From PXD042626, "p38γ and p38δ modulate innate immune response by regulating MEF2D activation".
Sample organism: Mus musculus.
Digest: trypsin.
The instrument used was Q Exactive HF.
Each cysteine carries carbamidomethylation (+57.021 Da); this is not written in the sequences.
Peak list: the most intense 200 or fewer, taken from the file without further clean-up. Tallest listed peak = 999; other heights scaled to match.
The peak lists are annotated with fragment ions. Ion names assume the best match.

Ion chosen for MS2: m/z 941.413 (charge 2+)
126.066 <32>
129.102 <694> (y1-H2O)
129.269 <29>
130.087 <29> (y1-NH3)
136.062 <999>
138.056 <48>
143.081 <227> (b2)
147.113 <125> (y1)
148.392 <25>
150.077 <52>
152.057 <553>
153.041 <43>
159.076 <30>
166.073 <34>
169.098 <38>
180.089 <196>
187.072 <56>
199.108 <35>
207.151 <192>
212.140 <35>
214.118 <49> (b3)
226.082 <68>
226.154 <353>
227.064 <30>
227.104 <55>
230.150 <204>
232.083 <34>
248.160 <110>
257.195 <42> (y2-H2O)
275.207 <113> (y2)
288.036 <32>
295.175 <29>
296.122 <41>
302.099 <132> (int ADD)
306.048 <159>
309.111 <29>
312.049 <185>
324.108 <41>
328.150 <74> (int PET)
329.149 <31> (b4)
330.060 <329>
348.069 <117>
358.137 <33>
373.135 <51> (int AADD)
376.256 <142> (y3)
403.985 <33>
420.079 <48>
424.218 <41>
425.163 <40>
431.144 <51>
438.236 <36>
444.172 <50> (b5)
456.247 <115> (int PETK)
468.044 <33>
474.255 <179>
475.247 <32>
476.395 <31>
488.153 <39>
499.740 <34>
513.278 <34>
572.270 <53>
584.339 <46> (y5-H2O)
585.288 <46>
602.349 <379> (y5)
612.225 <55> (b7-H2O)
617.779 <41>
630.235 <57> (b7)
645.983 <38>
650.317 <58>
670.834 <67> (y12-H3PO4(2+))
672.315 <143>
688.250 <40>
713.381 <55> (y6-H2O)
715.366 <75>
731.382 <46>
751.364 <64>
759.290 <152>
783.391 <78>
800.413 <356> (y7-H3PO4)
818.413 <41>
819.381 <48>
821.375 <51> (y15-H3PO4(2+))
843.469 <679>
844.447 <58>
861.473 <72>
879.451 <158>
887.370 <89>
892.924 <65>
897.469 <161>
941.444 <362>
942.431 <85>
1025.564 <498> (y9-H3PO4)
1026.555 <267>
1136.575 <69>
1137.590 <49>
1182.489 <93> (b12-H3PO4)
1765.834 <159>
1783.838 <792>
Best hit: AAADDGEEPKS(ph)EPETKK
Est. probability: 98%
Chemical formula: C74H121N20O35P; Monoisotopic mass: 1880.8041 Da; Bond coverage: 9 of 16; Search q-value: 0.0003; Protein: DNA repair nuclease/redox regulator APEX1 (Apex1, P28352); Position in protein: 8-24; Neutral mass: 1880.811 Da; Order taken from the database: G6-E7, E8-E12, P13-E14